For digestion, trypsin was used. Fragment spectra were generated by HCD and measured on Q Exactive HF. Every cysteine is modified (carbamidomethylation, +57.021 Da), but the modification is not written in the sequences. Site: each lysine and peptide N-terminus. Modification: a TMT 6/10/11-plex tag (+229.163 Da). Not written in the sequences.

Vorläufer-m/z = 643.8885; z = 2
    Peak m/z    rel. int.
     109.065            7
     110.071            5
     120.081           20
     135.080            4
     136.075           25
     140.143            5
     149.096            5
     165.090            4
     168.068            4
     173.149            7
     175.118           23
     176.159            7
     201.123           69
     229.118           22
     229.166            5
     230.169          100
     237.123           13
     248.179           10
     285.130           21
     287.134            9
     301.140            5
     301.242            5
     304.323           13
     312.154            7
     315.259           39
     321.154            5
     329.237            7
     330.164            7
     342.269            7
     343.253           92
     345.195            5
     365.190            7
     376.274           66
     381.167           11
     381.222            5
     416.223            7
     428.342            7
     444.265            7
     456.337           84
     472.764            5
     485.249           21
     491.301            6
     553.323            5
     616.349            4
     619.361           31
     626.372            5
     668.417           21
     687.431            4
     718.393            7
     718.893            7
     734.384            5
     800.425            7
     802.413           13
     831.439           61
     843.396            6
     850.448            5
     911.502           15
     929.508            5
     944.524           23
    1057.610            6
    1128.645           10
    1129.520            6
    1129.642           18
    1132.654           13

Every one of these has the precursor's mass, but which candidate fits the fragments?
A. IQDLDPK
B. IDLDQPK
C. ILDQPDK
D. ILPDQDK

ILPDQDK, choice D.

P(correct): 99%
Fragment matches: {"230.17": "cleaved tag", "315.26": "a1", "343.25": "b1", "376.27": "y1", "416.22": "y5²⁺", "428.34": "a2", "456.34": "b2", "472.76": "y6²⁺", "491.30": "y2", "619.36": "y3", "668.42": "b4", "734.38": "y4", "831.44": "y5", "911.50": "b6", "944.52": "y6"}